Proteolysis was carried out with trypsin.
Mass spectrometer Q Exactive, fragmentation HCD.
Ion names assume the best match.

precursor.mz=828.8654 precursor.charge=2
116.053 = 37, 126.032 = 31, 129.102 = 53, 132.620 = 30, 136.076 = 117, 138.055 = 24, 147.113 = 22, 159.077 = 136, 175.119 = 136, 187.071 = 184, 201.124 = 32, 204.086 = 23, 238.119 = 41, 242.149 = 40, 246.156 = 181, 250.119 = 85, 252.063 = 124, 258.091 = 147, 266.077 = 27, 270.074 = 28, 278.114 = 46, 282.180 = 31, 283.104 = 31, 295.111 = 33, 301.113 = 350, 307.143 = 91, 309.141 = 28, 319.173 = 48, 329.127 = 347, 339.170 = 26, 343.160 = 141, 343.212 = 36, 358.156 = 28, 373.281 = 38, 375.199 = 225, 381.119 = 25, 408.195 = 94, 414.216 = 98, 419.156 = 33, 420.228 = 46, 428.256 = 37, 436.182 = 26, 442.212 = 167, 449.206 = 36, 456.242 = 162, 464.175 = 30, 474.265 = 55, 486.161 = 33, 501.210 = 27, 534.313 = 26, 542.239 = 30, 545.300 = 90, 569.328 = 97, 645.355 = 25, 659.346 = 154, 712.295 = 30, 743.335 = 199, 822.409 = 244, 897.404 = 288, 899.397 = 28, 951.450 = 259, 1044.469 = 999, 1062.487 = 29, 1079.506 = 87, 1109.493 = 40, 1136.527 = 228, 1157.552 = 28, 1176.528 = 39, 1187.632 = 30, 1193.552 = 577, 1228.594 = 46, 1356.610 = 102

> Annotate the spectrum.
175.12 y1
246.16 y2
375.20 y3
474.27 y4
545.30 y5
659.35 y6
822.41 y7
951.45 y8
1079.51 y9
1136.53 y10
1193.55 y11
1356.61 y12
187.07 b2
301.11 b3
464.18 b4
1062.49 y9-17
1176.53 y11-17
283.10 b3-18
159.08 a2
436.18 a4
250.12 int(NY-28)
278.11 int(NY)
136.08 Imm-Y

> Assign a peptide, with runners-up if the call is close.
DANYGGQEYNAVEAR (99%)

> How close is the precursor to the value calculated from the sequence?
From the calculated m/z, 828.8661, an error of -0.8 ppm follows.